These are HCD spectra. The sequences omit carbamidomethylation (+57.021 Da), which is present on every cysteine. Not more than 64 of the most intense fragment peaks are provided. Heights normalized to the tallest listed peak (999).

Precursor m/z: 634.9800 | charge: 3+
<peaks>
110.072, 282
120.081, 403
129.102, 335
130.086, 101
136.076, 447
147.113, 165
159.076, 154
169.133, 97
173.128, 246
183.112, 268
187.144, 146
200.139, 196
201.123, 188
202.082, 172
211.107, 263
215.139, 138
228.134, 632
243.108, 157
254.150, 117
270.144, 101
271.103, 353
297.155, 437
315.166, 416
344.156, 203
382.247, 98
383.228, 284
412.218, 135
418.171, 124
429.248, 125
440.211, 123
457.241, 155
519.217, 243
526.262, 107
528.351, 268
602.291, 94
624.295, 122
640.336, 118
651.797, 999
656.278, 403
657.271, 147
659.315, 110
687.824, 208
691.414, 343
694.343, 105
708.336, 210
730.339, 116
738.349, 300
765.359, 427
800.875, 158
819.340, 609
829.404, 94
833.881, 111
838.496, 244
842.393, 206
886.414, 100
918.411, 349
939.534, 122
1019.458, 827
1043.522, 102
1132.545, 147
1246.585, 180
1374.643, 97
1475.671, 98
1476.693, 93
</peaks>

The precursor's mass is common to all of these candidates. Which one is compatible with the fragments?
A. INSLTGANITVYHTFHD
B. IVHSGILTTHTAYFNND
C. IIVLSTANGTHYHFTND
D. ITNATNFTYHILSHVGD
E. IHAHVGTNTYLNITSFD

INSLTGANITVYHTFHD, choice A. b and y ions matched: 15 for A, 0 for B, 0 for C, 1 for D and 0 for E.

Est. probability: 99%
Peak assignments:
271.103 y2
418.171 y3
519.217 y4
656.278 y5
819.340 y6
918.411 y7
1019.458 y8
1132.545 y9
1246.585 y10
659.315 y11^2
1374.643 y12
687.824 y12^2
738.349 y13^2
228.134 b2
315.166 b3
829.404 y15-H2O^2
211.107 b2-NH3
297.155 b3-H2O
200.139 a2
159.076 internal TG
173.128 internal SL-CO
183.112 internal SL-H2O
187.144 internal LT-CO
201.123 internal SL
202.082 internal NS
215.139 internal LT
243.108 internal GAN
344.156 internal TGAN
110.072 Imm-H
120.081 Imm-F
136.076 Imm-Y